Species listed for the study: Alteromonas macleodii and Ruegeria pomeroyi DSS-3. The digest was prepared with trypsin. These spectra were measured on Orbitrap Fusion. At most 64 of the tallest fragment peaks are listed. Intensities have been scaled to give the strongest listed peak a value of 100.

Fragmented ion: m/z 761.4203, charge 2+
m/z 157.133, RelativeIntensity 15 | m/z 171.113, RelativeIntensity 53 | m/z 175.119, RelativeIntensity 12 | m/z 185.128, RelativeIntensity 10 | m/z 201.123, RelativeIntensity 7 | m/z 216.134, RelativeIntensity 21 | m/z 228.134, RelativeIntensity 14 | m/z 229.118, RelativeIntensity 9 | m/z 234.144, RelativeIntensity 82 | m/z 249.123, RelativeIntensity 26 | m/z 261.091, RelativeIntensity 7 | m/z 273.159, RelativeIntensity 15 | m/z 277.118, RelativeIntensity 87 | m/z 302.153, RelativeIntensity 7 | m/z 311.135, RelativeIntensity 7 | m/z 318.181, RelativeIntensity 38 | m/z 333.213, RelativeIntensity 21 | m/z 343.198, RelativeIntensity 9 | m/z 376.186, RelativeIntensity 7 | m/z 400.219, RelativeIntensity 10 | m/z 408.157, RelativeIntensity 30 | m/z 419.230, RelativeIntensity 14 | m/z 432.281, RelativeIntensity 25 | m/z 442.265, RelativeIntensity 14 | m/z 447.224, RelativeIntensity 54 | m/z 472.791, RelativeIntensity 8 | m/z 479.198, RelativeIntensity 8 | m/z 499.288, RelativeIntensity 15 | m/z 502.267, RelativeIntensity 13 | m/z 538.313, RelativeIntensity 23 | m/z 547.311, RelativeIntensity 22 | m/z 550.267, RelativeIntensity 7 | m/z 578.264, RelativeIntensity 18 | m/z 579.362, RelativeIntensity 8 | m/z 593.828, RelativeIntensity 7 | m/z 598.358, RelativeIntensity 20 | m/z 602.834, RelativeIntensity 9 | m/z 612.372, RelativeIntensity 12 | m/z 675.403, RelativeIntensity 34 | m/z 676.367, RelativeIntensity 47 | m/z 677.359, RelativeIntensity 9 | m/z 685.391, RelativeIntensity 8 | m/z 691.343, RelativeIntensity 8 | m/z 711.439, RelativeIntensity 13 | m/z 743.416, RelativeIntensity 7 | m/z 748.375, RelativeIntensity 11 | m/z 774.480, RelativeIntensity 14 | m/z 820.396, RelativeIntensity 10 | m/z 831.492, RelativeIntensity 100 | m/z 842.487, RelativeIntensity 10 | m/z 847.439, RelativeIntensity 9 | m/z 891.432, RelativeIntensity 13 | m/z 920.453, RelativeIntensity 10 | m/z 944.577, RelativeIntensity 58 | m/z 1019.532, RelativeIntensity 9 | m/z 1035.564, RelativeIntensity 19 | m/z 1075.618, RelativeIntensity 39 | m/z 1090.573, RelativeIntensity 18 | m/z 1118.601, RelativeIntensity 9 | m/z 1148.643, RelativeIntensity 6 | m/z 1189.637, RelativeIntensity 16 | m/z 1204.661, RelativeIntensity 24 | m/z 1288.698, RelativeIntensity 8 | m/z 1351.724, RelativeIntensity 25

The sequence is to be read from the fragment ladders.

The precursor sits at m/z 761.4203 with charge 2+, so the neutral mass is 1520.826 Da.

We read the y series from the C-terminus, starting from water plus a proton (19.018):
y2 234.144: +215.126 = a gap that may be K + S (this step gives no order)
y3 333.213: +99.069 = V
y4 432.281: +99.068 = V
y5 547.311: +115.030 = D
y6 675.403: +128.092 = K
y 831.492: +156.089 = a gap that may be R, or G + V (this step gives no order)
y 944.577: +113.085 = L/I
y 1075.618: +131.041 = M
y 1204.661: +129.043 = E
y 1351.724: +147.063 = F
Last y -> MH+ (whole peptide): 170.11 = a gap that may be A + V, or G + L/I (this step gives no order)

b ions in order from the N-terminus, measured from a proton (1.007):
b2 171.113: +170.106 = a gap that may be A + V, or G + L/I (this step gives no order)
b3 318.181: +147.068 = F
b4 447.224: +129.043 = E
b5 578.264: +131.040 = M
b6 691.343: +113.079 = L/I
b7 748.375: +57.032 = G
b8 847.439: +99.064 = V
b 1189.637: +342.198 = a gap that may be R + W (this step gives no order)
b 1288.698: +99.061 = V
From: last b ion; to: whole peptide (MH+ - H2O); difference: 215.12 = a gap that may be K + S (this step gives no order)

From these steps alone: [gap 170.106]FEMLGVKDVV[gap 215.126]. Mass does not tell L from I, so L stands for either.

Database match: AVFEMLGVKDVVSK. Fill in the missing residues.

The gap of 170.106 is AV, calculated 170.106.
The gap of 215.126 is SK, calculated 215.127.
Its calculated mass is 1520.827 Da, and the precursor gives 1520.826.

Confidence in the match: 99%
Peak annotations:
171.113	b2
216.134	y2-H2O
234.144	y2
249.123	int FE-CO
261.091	int EM
277.118	int FE
302.153	int MLG
318.181	b3
333.213	y3
343.198	int VKD
376.186	int VFE
400.219	int GVKD
408.157	int FEM
419.230	a4
432.281	y4
442.265	int VKDV
447.224	b4
472.791	y9^2
538.313	y10^2
547.311	y5
550.267	a5
578.264	b5
593.828	y11-H2O^2
602.834	y11^2
675.403	y6
676.367	y12^2
691.343	b6
748.375	b7
831.492	y8
847.439	b8
944.577	y9
1075.618	y10
1189.637	b11
1204.661	y11
1288.698	b12
1351.724	y12